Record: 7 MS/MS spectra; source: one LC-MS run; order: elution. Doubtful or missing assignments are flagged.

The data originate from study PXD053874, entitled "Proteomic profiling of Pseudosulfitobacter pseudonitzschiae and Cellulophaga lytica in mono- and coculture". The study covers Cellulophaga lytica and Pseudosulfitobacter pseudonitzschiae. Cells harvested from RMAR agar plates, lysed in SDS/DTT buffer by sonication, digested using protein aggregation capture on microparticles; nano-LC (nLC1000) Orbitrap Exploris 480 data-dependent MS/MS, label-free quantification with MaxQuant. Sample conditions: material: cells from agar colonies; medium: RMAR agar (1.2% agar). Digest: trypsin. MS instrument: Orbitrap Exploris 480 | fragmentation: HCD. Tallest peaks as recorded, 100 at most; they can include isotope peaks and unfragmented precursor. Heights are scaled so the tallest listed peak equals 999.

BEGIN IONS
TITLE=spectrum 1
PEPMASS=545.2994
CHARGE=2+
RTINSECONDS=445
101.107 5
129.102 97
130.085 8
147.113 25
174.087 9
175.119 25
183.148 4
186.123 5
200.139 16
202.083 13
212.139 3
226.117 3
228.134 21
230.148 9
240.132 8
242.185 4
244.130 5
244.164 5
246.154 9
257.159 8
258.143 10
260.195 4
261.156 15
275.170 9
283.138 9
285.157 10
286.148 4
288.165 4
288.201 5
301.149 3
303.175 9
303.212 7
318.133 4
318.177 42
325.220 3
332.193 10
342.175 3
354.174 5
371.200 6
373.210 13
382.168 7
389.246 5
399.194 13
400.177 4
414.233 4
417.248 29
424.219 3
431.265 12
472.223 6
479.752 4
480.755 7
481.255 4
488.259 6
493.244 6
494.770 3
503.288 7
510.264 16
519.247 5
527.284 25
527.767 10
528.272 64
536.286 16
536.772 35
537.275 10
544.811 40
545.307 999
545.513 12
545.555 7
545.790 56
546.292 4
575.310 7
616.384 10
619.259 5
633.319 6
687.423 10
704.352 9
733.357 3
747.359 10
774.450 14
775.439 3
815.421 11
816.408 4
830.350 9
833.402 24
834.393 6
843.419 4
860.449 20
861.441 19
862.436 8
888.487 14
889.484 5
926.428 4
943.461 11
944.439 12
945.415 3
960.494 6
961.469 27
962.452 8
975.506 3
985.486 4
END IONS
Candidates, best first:
  TKLKNDDQK (prob. 90%)
PTMs: none | Mass error: +1.5 ppm
Fragment assignments: 101.11 -> imm K | 129.10 -> y1-H2O | 130.09 -> y1-NH3 | 147.11 -> y1 | 212.14 -> b2-H2O | 230.15 -> b2 | 257.16 -> y2-H2O | 258.14 -> y2-NH3 | 275.17 -> y2 | 325.22 -> b3-H2O | 494.77 -> y8^2 | 536.29 -> p-H2O^2 | 536.77 -> p-NH3^2 | 537.28 -> p-NH3^2+i | 619.26 -> y5 | 747.36 -> y6 | 815.42 -> b7 | 843.42 -> y7-NH3 | 860.45 -> y7 | 943.46 -> b8

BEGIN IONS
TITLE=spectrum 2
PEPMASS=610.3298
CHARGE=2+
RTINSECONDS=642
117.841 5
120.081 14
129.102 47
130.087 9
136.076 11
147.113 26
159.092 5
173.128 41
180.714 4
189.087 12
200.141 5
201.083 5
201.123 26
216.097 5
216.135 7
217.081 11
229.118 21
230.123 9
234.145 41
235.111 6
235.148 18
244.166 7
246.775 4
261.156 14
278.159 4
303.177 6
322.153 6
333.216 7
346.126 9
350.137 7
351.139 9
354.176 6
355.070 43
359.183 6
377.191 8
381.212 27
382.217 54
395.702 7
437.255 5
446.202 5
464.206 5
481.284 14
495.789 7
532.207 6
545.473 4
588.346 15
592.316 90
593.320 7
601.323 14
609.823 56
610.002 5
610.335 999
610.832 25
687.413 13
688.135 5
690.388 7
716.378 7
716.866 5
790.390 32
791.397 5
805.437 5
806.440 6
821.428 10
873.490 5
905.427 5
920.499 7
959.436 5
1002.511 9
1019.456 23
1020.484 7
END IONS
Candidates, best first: not identified

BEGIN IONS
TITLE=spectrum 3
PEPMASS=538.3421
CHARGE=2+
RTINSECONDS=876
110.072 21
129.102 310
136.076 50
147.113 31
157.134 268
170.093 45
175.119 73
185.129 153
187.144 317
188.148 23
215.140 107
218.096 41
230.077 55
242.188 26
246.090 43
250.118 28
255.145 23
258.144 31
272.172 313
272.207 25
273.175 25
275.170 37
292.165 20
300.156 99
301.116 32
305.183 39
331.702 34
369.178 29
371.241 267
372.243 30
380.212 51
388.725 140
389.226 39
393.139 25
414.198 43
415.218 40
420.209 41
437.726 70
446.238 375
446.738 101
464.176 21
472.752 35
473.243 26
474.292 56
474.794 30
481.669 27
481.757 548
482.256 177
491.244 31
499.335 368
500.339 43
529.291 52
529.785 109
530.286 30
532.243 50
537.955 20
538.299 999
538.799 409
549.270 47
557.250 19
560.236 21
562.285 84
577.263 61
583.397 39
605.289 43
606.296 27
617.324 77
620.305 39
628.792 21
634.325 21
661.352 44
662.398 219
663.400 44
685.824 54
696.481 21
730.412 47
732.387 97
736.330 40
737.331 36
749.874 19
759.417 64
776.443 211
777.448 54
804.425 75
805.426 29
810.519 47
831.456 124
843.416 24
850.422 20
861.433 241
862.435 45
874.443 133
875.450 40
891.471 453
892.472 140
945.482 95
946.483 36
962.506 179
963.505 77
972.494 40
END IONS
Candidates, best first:
  KHNIPVLVR (prob. 75%)
Fragment assignments: 110.07 -> imm H | 175.12 -> y1 | 474.29 -> y8^2 | 474.79 -> y8^2+i | 583.40 -> y5 | 696.48 -> y6 | 810.52 -> y7
Probable co-eluting peptide: LADNYKVPR (2+), giving 185.13 -> b2 | 272.17 -> y2 | 300.16 -> b3 | 371.24 -> y3 | 414.20 -> b4 | 499.34 -> y4 | 577.26 -> b5 | 662.40 -> y5 | 776.44 -> y6 | 804.43 -> b7 | 891.47 -> y7 | 962.51 -> y8

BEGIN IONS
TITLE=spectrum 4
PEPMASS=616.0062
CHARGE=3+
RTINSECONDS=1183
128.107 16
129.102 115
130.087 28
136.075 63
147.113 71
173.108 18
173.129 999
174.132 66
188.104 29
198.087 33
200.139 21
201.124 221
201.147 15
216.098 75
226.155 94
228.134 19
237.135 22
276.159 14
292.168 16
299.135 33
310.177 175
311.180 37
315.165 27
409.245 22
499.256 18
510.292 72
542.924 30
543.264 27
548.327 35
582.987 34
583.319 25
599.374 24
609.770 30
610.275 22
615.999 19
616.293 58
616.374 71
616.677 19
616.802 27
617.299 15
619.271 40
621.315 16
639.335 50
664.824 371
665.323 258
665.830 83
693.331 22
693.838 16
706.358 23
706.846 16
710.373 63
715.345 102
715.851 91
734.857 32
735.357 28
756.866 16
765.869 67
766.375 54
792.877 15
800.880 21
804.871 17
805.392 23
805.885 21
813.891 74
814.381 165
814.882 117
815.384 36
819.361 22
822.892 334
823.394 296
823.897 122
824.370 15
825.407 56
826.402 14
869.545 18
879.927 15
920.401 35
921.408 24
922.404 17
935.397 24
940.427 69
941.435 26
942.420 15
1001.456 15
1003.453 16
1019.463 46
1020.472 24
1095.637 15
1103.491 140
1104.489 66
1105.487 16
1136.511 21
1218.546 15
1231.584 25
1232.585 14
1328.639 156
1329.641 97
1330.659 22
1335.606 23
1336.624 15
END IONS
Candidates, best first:
  VHNIESAPEAAKPLLEK (prob. 60%)
Fragment assignments: 129.10 -> y1-H2O | 130.09 -> y1-NH3 | 147.11 -> y1 | 237.14 -> b2 | 276.16 -> y2 | 548.33 -> y10^2 | 582.99 -> y16^3 | 583.32 -> y16^3+i | 599.37 -> y5 | 869.55 -> y8 | 1095.64 -> y10

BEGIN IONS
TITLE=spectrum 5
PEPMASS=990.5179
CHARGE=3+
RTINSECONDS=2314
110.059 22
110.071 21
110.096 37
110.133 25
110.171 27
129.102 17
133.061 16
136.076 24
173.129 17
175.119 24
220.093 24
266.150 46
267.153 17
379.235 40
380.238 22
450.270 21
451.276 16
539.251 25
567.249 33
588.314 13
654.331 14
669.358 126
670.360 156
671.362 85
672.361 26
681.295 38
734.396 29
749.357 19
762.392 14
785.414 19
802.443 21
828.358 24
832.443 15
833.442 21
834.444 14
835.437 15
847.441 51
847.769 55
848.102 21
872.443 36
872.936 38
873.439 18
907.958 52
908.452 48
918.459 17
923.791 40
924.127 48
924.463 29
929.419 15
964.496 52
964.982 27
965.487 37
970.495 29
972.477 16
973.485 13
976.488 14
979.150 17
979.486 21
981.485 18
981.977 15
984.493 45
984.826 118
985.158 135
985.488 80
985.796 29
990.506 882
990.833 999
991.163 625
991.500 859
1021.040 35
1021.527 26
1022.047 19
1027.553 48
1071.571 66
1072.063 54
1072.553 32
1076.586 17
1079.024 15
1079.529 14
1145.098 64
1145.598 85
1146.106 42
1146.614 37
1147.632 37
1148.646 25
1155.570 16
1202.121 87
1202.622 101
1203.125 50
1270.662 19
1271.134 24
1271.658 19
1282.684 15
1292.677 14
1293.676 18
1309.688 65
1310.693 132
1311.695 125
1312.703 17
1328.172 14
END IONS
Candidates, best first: unknown

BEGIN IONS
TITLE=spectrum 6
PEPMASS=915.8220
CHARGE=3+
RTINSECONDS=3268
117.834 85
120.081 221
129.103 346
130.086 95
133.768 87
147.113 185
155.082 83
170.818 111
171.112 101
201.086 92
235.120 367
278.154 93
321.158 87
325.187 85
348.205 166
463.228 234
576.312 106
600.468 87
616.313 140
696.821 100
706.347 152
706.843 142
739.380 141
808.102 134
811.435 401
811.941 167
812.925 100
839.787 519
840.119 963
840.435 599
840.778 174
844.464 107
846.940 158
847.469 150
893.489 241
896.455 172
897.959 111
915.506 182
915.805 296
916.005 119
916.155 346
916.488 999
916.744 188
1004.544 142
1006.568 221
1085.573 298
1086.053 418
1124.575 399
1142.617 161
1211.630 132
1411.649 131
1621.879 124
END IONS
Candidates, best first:
  DIPHIYQSVAPGMAMKLFLQNLMK (prob. 90%)
PTMs: none | Mass error: +8.2 ppm
Fragment assignments: 120.08 -> imm F | 129.10 -> y1-H2O | 130.09 -> y1-NH3 | 147.11 -> y1 | 278.15 -> y2 | 325.19 -> internal VAPG | 348.21 -> internal IPH | 463.23 -> b4 | 576.31 -> b5 | 616.31 -> y5-NH3 | 696.82 -> b13-NH3^2 | 739.38 -> b6 | 811.44 -> y14^2 | 811.94 -> y14^2+i | 846.94 -> y15^2 | 893.49 -> y7 | 1006.57 -> y8 | 1085.57 -> y19^2 | 1124.58 -> b10 | 1621.88 -> y14

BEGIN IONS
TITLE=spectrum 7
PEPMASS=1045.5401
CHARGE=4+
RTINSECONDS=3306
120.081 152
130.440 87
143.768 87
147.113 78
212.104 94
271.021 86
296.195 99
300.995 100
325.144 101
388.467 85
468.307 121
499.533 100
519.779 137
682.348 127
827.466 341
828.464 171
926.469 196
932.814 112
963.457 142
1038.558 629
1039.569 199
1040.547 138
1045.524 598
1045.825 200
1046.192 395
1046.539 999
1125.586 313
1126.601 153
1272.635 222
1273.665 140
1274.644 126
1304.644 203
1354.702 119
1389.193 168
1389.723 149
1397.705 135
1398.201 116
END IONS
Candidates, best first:
  APVDIADLDYKDFNAYIKIAENGAVSIFSPNPEIGQGVK (prob. 60%)
Fragment assignments: 120.08 -> imm F | 147.11 -> y1 | 212.10 -> internal PN | 519.78 -> y10^2 | 682.35 -> b7 | 827.47 -> y8 | 828.46 -> y8+i | 1038.56 -> y10 | 1039.57 -> y10+i | 1125.59 -> y11 | 1272.64 -> y12 | 1304.64 -> b24^2 | 1389.19 -> b26-NH3^2 | 1397.71 -> b26^2 | 1398.20 -> b26^2+i